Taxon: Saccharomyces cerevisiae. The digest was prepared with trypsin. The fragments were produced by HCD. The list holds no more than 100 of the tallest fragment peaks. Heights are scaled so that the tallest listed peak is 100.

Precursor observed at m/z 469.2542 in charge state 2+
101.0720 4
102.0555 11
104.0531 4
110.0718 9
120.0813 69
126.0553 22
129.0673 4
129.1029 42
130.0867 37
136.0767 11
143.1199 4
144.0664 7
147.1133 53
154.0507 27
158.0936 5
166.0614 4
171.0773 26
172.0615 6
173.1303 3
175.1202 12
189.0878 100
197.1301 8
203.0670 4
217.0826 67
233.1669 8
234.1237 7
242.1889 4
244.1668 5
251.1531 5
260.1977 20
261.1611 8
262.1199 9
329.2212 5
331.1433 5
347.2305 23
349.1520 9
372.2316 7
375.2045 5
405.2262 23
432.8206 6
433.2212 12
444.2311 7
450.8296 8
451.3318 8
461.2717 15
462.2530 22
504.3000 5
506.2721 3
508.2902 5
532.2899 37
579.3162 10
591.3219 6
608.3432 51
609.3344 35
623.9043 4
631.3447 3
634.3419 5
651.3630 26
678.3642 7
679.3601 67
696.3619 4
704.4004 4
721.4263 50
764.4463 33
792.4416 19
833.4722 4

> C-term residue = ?
Lysine (K)

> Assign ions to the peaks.
- 102.06: Imm-E
- 120.08: Imm-F
- 129.10: y1-18
- 130.09: y1-17
- 147.11: y1
- 189.09: a2
- 217.08: b2
- 233.17: internal IF-28
- 234.12: internal FN-28
- 242.19: y2-18
- 260.20: y2
- 261.16: internal IF
- 262.12: internal FN
- 329.22: y3-18
- 331.14: internal FNS-18
- 347.23: y3
- 349.15: internal FNS
- 375.20: internal IFN
- 461.27: y4
- 608.34: y5
- 704.40: y6-17
- 721.43: y6

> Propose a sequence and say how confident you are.
  SEIFNSLK (confidence 0.99)

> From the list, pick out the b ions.
b2.